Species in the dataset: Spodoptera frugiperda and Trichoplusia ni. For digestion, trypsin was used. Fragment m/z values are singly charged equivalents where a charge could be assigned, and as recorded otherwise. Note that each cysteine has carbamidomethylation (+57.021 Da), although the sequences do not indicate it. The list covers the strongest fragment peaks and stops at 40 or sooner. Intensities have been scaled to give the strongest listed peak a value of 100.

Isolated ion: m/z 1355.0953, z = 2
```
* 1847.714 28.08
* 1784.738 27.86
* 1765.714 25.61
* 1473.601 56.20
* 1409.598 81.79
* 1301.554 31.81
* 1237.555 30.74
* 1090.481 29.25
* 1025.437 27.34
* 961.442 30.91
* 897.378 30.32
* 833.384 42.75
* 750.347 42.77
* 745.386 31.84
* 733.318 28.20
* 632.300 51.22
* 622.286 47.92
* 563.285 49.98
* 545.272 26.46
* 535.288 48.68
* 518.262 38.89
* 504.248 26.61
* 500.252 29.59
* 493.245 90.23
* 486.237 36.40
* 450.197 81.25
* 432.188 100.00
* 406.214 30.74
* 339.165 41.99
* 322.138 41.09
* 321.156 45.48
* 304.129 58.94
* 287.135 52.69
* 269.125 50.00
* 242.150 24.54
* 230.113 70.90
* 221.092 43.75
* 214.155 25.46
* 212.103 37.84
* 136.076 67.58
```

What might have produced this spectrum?
* YGTQISLVENMGDFEQM(ox)QESCVK (confidence 99%)

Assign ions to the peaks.
136.076 → immonium Y
212.103 → int(TQ-H2O)
214.155 → int(QI-CO)
221.092 → b2
230.113 → int(TQ)
242.150 → int(QI)
269.125 → int(GTQ-H2O)
287.135 → int(GTQ)
304.129 → b3-H2O
322.138 → b3
406.214 → y3
432.188 → b4-H2O
450.197 → b4
493.245 → y4
535.288 → a5
545.272 → b5-H2O
563.285 → b5
622.286 → y5
632.300 → b6-H2O
733.318 → y6-NH3
745.386 → b7-H2O
750.347 → y6
833.384 → y7-CH4SO
897.378 → y7
961.442 → y8-CH4SO
1025.437 → y8
1090.481 → y9-CH4SO
1237.555 → y10-CH4SO
1301.554 → y10
1409.598 → y12-CH4SO
1473.601 → y12
1847.714 → y15

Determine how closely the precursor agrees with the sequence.
We calculate m/z 1355.0957, so the error is -0.3 ppm.

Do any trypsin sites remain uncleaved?
Zero.

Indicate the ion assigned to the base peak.
The peak at m/z 432.188 is the ion b4-H2O, which here means the first 4 residues (YGTQ), charge 1+ after loss of water.